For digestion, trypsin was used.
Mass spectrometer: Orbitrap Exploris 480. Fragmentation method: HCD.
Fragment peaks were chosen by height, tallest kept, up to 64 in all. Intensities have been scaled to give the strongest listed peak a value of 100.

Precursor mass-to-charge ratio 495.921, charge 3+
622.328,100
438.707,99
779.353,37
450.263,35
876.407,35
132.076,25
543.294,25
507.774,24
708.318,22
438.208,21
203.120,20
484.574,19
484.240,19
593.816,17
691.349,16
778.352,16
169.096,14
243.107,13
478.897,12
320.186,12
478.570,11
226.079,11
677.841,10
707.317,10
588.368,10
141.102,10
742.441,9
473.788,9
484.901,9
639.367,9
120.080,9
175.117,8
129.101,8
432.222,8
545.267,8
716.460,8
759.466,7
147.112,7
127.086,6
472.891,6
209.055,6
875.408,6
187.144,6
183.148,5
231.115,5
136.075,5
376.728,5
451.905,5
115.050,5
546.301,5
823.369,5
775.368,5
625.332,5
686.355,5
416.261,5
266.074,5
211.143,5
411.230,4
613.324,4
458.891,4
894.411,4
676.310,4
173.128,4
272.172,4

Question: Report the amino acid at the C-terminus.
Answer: R (arginine).

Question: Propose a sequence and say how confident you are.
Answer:
1. NQGTADFLPNRPR [very high, 99%]

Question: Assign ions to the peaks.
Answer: 120.080 (imm. F) | 175.117 (y1) | 226.079 (b2-NH3) | 243.107 (b2) | 272.172 (y2) | 320.186 (y5^2) | 376.728 (y6^2) | 450.263 (y7^2) | 507.774 (y8^2) | 543.294 (y9^2) | 593.816 (y10^2) | 613.324 (y11-H2O^2) | 622.328 (y11^2) | 639.367 (y5) | 677.841 (y12-NH3^2) | 686.355 (y12^2)

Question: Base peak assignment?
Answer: Peak at m/z 622.328, assigned y11^2: the last 11 residues (GTADFLPNRPR), charge 2+.

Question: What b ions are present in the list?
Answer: b2.

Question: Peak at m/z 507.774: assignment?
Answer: mz=507.774; ion=y8^2; description=the last 8 residues (DFLPNRPR), charge 2+